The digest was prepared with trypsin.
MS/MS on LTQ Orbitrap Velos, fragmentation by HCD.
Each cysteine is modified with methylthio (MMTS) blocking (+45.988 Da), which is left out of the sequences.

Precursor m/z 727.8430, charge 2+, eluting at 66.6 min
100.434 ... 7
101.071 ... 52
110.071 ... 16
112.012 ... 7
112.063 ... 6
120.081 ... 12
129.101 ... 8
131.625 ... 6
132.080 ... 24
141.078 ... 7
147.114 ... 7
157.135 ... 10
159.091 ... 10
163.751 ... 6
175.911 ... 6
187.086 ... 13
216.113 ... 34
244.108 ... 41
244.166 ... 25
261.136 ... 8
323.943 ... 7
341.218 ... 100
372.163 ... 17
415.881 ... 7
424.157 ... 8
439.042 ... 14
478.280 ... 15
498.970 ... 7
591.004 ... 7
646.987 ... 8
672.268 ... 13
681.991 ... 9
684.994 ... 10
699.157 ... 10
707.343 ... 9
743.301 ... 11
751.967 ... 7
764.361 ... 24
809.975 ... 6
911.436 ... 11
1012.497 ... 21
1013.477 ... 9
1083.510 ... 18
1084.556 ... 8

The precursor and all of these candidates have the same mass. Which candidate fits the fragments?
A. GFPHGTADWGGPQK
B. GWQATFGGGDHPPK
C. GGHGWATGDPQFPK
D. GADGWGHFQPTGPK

Answer: B
The b and y ions that match come to 1 for A, 11 for B, 2 for C and 2 for D.

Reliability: 0.99
Peak labels: 341.218 [y3]; 101.071 [Q immonium]; 244.108 [b2]; 216.113 [a2]; 244.166 [y2]; 764.361 [y8]; 1012.497 [y10]; 1083.510 [y11]; 372.163 [b3]; 110.071 [H immonium]; 478.280 [y4]; 120.081 [F immonium]; 911.436 [y9]; 159.091 [W immonium]; 707.343 [y7]; 129.101 [y1-H2O]; 147.114 [y1]